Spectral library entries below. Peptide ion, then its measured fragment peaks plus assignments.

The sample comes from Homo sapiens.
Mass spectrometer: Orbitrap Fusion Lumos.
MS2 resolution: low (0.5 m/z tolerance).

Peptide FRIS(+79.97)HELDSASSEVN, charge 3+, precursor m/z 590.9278
133.07 -- 100 y1
687.90 -- 52
712.40 -- 47
653.38 -- 44 b11-H2O^2+
721.45 -- 42 b5 or b13-H3PO4^2+
609.83 -- 40 b10-H2O^2+
638.86 -- 38
761.47 -- 37 b13-H2O^2+
604.45 -- 33
560.90 -- 30
574.33 -- 27 b9-H2O^2+
583.36 -- 25 b9^2+
647.99 -- 25
490.85 -- 25 b8-H3PO4^2+
613.38 -- 24 b11-H3PO4^2+
539.83 -- 23 b8^2+
652.62 -- 23
696.79 -- 21 b12-H2O^2+
569.89 -- 21 b10-H3PO4^2+
534.35 -- 19 b9-H3PO4^2+
525.36 -- 19
618.89 -- 19 b10^2+
541.70 -- 18
232.17 -- 18 y2
662.35 -- 17 b11^2+
770.37 -- 16 b13^2+
752.50 -- 14 b6-H3PO4
770.99 -- 14
656.79 -- 12 b12-H3PO4^2+
756.47 -- 12
173.09 -- 12
581.91 -- 12
215.16 -- 11 y2-NH3
623.37 -- 11 b5-H3PO4
595.68 -- 10
705.69 -- 10 b12^2+
980.58 -- 10 b8-H3PO4
1078.58 -- 9 b8
482.37 -- 9 b7^2+
707.40 -- 9
703.41 -- 9 b5-H2O
199.18 -- 9
963.54 -- 9 b7
425.98 -- 9 b6^2+
737.01 -- 8
747.61 -- 8
476.75 -- 8
217.21 -- 8
865.59 -- 7 b7-H3PO4
1138.78 -- 7
129.16 -- 7
644.26 -- 7
376.94 -- 7 b6-H3PO4^2+
546.56 -- 7
183.21 -- 7
698.35 -- 7
519.38 -- 7
850.38 -- 7 b6
201.13 -- 7
676.45 -- 7
286.17 -- 7 b2-H2O
704.42 -- 7
678.67 -- 6
304.22 -- 6 b2
136.15 -- 6
559.32 -- 6
486.31 -- 6 b4-H3PO4
542.42 -- 6
530.81 -- 6
558.43 -- 6
677.53 -- 6
120.14 -- 5
468.33 -- 5
584.59 -- 5
270.22 -- 5
417.32 -- 5 b3
127.20 -- 5
555.80 -- 5
557.72 -- 5
433.39 -- 5 b7-H3PO4^2+
501.92 -- 5
633.53 -- 5
629.87 -- 5
504.37 -- 5
568.38 -- 5
175.08 -- 5
511.19 -- 5
537.73 -- 5
312.16 -- 5 b5-H3PO4^2+
130.23 -- 5
157.09 -- 5
654.26 -- 5
435.51 -- 5
551.87 -- 5
532.73 -- 5
552.75 -- 5
316.18 -- 4
634.39 -- 4
523.27 -- 4
533.46 -- 4
Estimated probability: 99%

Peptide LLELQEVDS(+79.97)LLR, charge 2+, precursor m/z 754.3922
227.15 -- 100 b2
199.17 -- 86 a2
356.26 -- 85 b3
357.21 -- 50
1153.66 -- 50
1022.68 -- 48
1055.75 -- 47
1023.56 -- 43
1184.76 -- 43
585.37 -- 41 y5-H3PO4
814.55 -- 38
684.57 -- 38 y6-H3PO4
228.04 -- 35
942.60 -- 31
925.55 -- 29
705.86 -- 29
586.40 -- 28
685.54 -- 27
667.45 -- 25
813.42 -- 25 y7-H3PO4
912.46 -- 25
894.42 -- 24
200.13 -- 23
783.40 -- 22
471.24 -- 21
470.34 -- 21 y4-H3PO4
243.27 -- 20
941.60 -- 20 y8-H3PO4
175.09 -- 19 y1
911.48 -- 19 y7
638.89 -- 19
225.19 -- 19
874.59 -- 19
612.52 -- 19
242.14 -- 18
567.56 -- 18
129.14 -- 18
120.06 -- 18
793.18 -- 17
1054.75 -- 17
511.80 -- 17
568.34 -- 17
453.23 -- 17
354.24 -- 16
215.14 -- 15
1152.67 -- 15 y9
591.00 -- 15
469.56 -- 15
455.26 -- 15
353.09 -- 15
697.35 -- 14
152.06 -- 14
311.24 -- 14
683.34 -- 14 y5
796.52 -- 14
1166.74 -- 14
598.44 -- 13
1264.68 -- 13
767.45 -- 13
373.23 -- 13
288.23 -- 13 y2
924.61 -- 13
1263.79 -- 13
745.94 -- 13
1282.75 -- 13
425.58 -- 12
383.13 -- 12
530.18 -- 12
709.28 -- 12
905.57 -- 12
732.13 -- 12
136.10 -- 12
270.24 -- 12 y2-H2O
769.14 -- 11
795.49 -- 11
204.20 -- 11
570.56 -- 11
409.31 -- 11
696.69 -- 11
415.20 -- 11
596.45 -- 11
486.09 -- 10
654.35 -- 10
569.38 -- 10
466.21 -- 10
428.37 -- 10
655.41 -- 10
197.16 -- 10
371.07 -- 10
1021.54 -- 10
926.35 -- 10
662.56 -- 10
792.36 -- 10
649.24 -- 10
553.25 -- 10
1112.16 -- 10
537.31 -- 10
618.39 -- 10
881.37 -- 10
347.17 -- 10
Estimated probability: 99%

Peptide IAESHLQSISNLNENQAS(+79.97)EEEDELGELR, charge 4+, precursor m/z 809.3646
474.36 -- 100 y4
760.51 -- 57
831.39 -- 55 y7
288.28 -- 40 y2
587.39 -- 36 y5
848.38 -- 33
866.49 -- 29 b8
960.57 -- 27 y8
716.54 -- 25 y6
244.17 -- 20
961.47 -- 19 y8 13C
791.38 -- 19
779.51 -- 19 b7
792.45 -- 18
1089.70 -- 18
136.08 -- 18
651.48 -- 17 b6
979.40 -- 17
185.20 -- 17 b2
175.09 -- 17 y1
647.49 -- 16 b12^2+
1358.81 -- 15
670.70 -- 14
895.01 -- 14
573.69 -- 14
758.02 -- 14
890.08 -- 13 b16^2+
663.54 -- 13
613.23 -- 13
538.31 -- 13 b5
244.98 -- 13
771.95 -- 12
533.94 -- 12 b10^2+
905.60 -- 12
712.27 -- 12
922.71 -- 12
201.09 -- 12
1048.64 -- 12 b10-H2O
625.36 -- 11
466.74 -- 11
715.14 -- 11
751.42 -- 11
1180.75 -- 11 b11
424.45 -- 11
783.42 -- 11
1037.46 -- 11
654.48 -- 11
1043.17 -- 11
555.24 -- 10
776.34 -- 10
882.42 -- 10
643.13 -- 10
604.08 -- 10
623.31 -- 10
1071.28 -- 10
666.49 -- 10
671.48 -- 10
850.58 -- 10
157.12 -- 10
540.60 -- 10
778.16 -- 10
629.32 -- 10
509.45 -- 10
1024.39 -- 10
777.30 -- 10
711.32 -- 10
637.59 -- 9
263.11 -- 9
928.09 -- 9
476.22 -- 9
1109.57 -- 9
469.25 -- 9
833.01 -- 9
199.20 -- 9
417.34 -- 9 y3
1088.84 -- 9
856.63 -- 9
727.31 -- 9
962.43 -- 9
759.52 -- 9
586.50 -- 9
942.30 -- 9
580.29 -- 9
450.44 -- 8
230.24 -- 8
693.32 -- 8
997.61 -- 8
564.42 -- 8
929.63 -- 8
211.18 -- 8
496.59 -- 8
271.19 -- 8
916.10 -- 8
735.12 -- 8
344.19 -- 8
512.24 -- 8
294.23 -- 8 y5^2+
456.77 -- 8
1077.70 -- 8
708.99 -- 8
Estimated probability: 98%

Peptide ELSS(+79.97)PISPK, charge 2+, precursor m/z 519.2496
331.20 -- 100 y3
340.16 -- 99
215.19 -- 89 a2
244.15 -- 71 y2
197.15 -- 68
697.41 -- 63 y7-H3PO4
541.32 -- 58 y5
349.26 -- 56 y7-H3PO4^2+
452.29 -- 54
679.42 -- 43
795.39 -- 41 y7
662.44 -- 38
299.05 -- 35
290.16 -- 33
281.14 -- 30
129.10 -- 29 y1-H2O
545.41 -- 28
225.16 -- 28 b2-H2O
470.34 -- 25 p-H3PO4^2+
363.18 -- 22
461.29 -- 21
460.18 -- 20
147.08 -- 18 y1
610.41 -- 17 y6-H3PO4
501.28 -- 17
436.22 -- 17
573.39 -- 16
502.29 -- 16
432.21 -- 16
226.13 -- 15
443.29 -- 15
243.13 -- 14 b2
175.21 -- 14
415.11 -- 13
149.12 -- 13
381.23 -- 12
563.37 -- 12
444.32 -- 12 y4
167.02 -- 12
510.30 -- 12 p-H2O^2+
177.10 -- 12
305.75 -- 10
345.09 -- 10
477.96 -- 10
418.12 -- 10
334.21 -- 10
454.48 -- 10
139.08 -- 9
708.30 -- 9 y6
321.24 -- 9
136.12 -- 9
491.28 -- 9
660.39 -- 9
236.17 -- 9
448.21 -- 8
157.09 -- 8
398.33 -- 8 y7^2+
341.13 -- 8
474.50 -- 7
486.53 -- 7
465.38 -- 7
271.18 -- 7 y5^2+
667.44 -- 7
221.06 -- 7
195.23 -- 7
534.07 -- 7
130.17 -- 7
421.26 -- 7
141.09 -- 7
298.20 -- 7
638.53 -- 7
355.34 -- 6
208.16 -- 6
280.15 -- 6
594.50 -- 6
312.09 -- 6 b3-H2O
310.73 -- 6
453.24 -- 6
463.77 -- 6
183.20 -- 6
473.31 -- 6
227.17 -- 6
642.36 -- 6
368.22 -- 6
674.42 -- 6
405.97 -- 6
434.08 -- 6
245.06 -- 6
339.25 -- 6
835.49 -- 6
359.04 -- 6
319.73 -- 5
185.20 -- 5
295.05 -- 5
379.24 -- 5
446.29 -- 5
678.49 -- 5
644.24 -- 5
301.42 -- 5
325.14 -- 5
Estimated probability: 98%

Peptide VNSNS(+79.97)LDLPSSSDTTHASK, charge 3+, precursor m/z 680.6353
559.55 -- 100 y11^2+
1118.66 -- 67
1117.62 -- 49 y11
631.96 -- 28
214.11 -- 27 b2
934.56 -- 23
1021.65 -- 21
810.34 -- 20 b7
644.40 -- 19 y6
1020.55 -- 19 y10 or b9
933.52 -- 19 y9
846.49 -- 18 y8
811.36 -- 17
847.59 -- 17
136.17 -- 17
550.45 -- 16
597.24 -- 16
612.37 -- 15
234.19 -- 14 y2
1100.59 -- 14 y11-NH3
169.15 -- 13
865.56 -- 13
197.17 -- 13 b2-NH3
613.40 -- 13
615.58 -- 13
442.27 -- 12 y4
185.18 -- 12
187.06 -- 12
157.08 -- 12
129.18 -- 12 y1-H2O
202.10 -- 11
467.26 -- 11 y9^2+
616.51 -- 11
826.50 -- 11
759.43 -- 11 y7
808.49 -- 11
821.99 -- 11
712.32 -- 11 b7-H3PO4
298.15 -- 10
673.74 -- 10 y13^2+
642.50 -- 10
525.25 -- 10
598.25 -- 10
674.96 -- 10
186.13 -- 10
636.55 -- 10
536.33 -- 9
609.89 -- 9
695.34 -- 9 b6
510.26 -- 9
623.41 -- 9
825.45 -- 9 b8-H3PO4
254.14 -- 8
543.33 -- 8 y5
809.40 -- 8
787.08 -- 8
424.02 -- 8 y8^2+
914.50 -- 8
499.18 -- 8
166.99 -- 8
511.19 -- 8
793.34 -- 8 b7-NH3
482.27 -- 8
711.36 -- 8
645.40 -- 8 y6 13C
624.39 -- 8
764.93 -- 7
906.58 -- 7
922.52 -- 7 b9-H3PO4
305.20 -- 7 y3
147.12 -- 7 y1
301.04 -- 7
694.29 -- 7
756.06 -- 7
385.21 -- 7
672.39 -- 7
594.42 -- 7
541.66 -- 7
458.55 -- 7
907.58 -- 7
498.29 -- 6
574.59 -- 6
412.18 -- 6
807.48 -- 6
923.52 -- 6
414.77 -- 6
201.16 -- 6
588.24 -- 6
130.18 -- 6
971.47 -- 6
299.17 -- 6
713.26 -- 6 b7-H3PO4 13C
709.44 -- 6
1099.60 -- 6 y11-H2O
895.59 -- 6
736.43 -- 6
814.47 -- 6
481.29 -- 6
595.35 -- 6
648.43 -- 6
Estimated probability: 85%
Other contenders: VNS(+79.97)NSLDLPSSSDTTHASK [15%]